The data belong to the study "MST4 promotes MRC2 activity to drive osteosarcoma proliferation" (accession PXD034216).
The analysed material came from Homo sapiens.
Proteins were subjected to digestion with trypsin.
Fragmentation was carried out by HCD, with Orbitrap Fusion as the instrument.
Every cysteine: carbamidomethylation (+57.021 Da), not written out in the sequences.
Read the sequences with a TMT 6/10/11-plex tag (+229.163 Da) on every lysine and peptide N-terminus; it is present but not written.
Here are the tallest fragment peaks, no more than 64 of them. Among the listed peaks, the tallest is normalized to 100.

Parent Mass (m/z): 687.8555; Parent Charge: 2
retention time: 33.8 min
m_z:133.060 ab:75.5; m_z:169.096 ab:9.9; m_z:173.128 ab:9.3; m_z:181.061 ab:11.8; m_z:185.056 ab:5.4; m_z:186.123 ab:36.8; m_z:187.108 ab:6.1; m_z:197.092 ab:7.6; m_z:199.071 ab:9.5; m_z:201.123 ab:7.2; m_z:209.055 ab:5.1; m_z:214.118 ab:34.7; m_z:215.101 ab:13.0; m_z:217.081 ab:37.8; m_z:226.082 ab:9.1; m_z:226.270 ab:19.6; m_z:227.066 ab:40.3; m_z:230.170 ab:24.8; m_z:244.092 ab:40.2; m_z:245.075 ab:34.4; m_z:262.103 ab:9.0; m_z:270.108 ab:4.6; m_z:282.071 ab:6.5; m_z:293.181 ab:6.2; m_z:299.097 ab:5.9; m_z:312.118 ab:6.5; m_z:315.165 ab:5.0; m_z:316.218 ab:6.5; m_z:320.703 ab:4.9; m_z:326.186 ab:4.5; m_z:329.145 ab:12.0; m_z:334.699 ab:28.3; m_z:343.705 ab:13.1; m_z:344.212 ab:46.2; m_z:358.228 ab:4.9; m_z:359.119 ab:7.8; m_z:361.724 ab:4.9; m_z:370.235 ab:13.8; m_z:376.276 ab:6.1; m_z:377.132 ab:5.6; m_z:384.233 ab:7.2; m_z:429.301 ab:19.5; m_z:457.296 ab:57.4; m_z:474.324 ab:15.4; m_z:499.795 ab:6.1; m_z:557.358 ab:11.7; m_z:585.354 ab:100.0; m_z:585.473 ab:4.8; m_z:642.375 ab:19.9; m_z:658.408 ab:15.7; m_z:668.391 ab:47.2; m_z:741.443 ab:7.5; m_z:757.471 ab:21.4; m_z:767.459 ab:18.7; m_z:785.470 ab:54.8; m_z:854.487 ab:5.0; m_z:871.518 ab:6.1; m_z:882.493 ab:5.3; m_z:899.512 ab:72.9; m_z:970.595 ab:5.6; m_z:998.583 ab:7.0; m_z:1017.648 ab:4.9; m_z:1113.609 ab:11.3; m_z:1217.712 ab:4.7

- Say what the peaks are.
  m/z 585.354: b3
m/z 133.060: y1
m/z 899.512: b6
m/z 457.296: b2
m/z 785.470: b5
m/z 668.391: b4-H2O
m/z 344.212: b1
m/z 244.092: y2-H2O
m/z 186.123: int. VN-CO
m/z 214.118: int. VN
m/z 245.075: y2-NH3
m/z 230.170: tag ion
m/z 757.471: a5
m/z 429.301: a2
m/z 767.459: b5-H2O
m/z 215.101: int. VD
m/z 329.145: int. NVD
m/z 557.358: a3
m/z 1113.609: b8
m/z 173.128: int. TV-CO
m/z 262.103: y2
m/z 359.119: y3-H2O
m/z 201.123: int. TV
m/z 998.583: b7
m/z 316.218: a1
m/z 187.108: int. VD-CO
m/z 871.518: a6
m/z 377.132: y3
m/z 882.493: b6-NH3
m/z 315.165: int. TVN

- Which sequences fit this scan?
  NLQTVNVDEN, probability 99%